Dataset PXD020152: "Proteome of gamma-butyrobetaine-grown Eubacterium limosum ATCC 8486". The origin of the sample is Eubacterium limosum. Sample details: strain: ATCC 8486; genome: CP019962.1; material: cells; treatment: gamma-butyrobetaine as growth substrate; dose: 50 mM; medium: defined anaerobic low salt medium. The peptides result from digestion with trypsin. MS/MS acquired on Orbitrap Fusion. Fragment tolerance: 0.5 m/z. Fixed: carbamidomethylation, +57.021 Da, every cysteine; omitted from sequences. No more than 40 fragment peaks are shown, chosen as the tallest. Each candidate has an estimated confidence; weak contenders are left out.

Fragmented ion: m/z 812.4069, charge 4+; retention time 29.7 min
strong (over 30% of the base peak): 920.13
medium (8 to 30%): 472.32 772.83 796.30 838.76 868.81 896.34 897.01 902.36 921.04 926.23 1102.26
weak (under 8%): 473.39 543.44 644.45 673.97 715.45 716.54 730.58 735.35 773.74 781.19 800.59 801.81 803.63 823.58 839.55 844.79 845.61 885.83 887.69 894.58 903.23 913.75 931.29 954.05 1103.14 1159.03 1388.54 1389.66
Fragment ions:
| m/z | ion |
|---|---|
| 472.32 | y4 |
| 543.44 | y5 +A |
| 644.45 | y6 +T |
| 715.45 | y7 +A |
| 673.97 | b13++ |
| 730.58 | b14++ +I |
| 781.19 | b15++ +T |
| 838.76 | b16++ +D |
| 1102.26 | b21++ |
| 868.81 | b25+++ |
| 902.36 | b26+++ +T |
| 1388.54 | b27++ +A |
| 926.23 | b27+++ |
| 896.34 | b26-H2O+++ |
| 920.13 | b27-H2O+++ |
| 772.83 | b22+++ or b15-NH3++ |
| 473.39 | y4 iso1 |
| 716.54 | y7 iso1 |
Peptide matches:
1. VAAGAAEIDKCPYITDEAKAQLSEATAPPMK [90%]
Modifications: only the fixed ones | Formula: C140H228N36O48S2 | Theoretical neutral mass: 3245.5948 Da | Bond coverage: 9 of 30 | Measured neutral mass: 3245.598 Da